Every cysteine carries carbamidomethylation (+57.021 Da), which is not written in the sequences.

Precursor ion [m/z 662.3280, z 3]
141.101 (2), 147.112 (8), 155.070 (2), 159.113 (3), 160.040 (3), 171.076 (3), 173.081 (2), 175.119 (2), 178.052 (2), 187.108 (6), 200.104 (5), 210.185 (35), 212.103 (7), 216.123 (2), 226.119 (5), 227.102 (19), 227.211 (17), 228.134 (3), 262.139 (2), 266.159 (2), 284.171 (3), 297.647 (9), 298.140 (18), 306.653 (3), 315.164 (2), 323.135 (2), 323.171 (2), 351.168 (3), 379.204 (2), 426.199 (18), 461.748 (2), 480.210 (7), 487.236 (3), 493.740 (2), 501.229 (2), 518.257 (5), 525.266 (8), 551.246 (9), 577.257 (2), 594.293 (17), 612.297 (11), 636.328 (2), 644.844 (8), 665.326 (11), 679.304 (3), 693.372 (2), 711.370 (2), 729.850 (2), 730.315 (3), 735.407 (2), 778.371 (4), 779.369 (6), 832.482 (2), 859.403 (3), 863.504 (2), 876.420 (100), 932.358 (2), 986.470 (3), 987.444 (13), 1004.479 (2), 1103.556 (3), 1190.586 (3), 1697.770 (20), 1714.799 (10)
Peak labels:
147.112 y(1)
159.113 int VS-CO
187.108 int VS
200.104 b(2)
212.103 int PN
226.119 int QP
227.102 int PE
228.134 int QV
262.139 y(2)
298.140 int APE
315.164 int QVS
351.168 b(4)-NH3
426.199 int PEAQ
480.210 b(5)-NH3
493.740 y(8)-H2O++
501.229 y(4)-NH3
518.257 y(4)
525.266 int PEAQV
551.246 b(6)-NH3
612.297 int PEAQVS
636.328 y(11)-H2O++
665.326 y(5)
679.304 b(7)-NH3
730.315 int PNFQQD
778.371 b(8)-NH3
779.369 y(6)
859.403 y(7)-NH3
876.420 y(7)
986.470 y(8)-H2O
987.444 y(8)-NH3
1004.479 y(8)
1103.556 y(9)
1190.586 y(10)
Proposed sequence: QAAPEAQVSVQPNFQQDK
Probability: 0.99
Mods: none
Bonds covered: 10 of 17
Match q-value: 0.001
Neutral mass: 1983.962 Da
Order not fixed by the main ion series: Q1-A2, A3-V8

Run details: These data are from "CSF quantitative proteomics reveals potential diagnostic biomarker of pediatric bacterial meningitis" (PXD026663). Species sampled: Homo sapiens. Recorded for this sample: material: cerebrospinal fluid. Protein cleavage by trypsin. Note that the instrument was Q Exactive. Where isotope peaks gave a fragment's charge, it was converted to its singly charged m/z.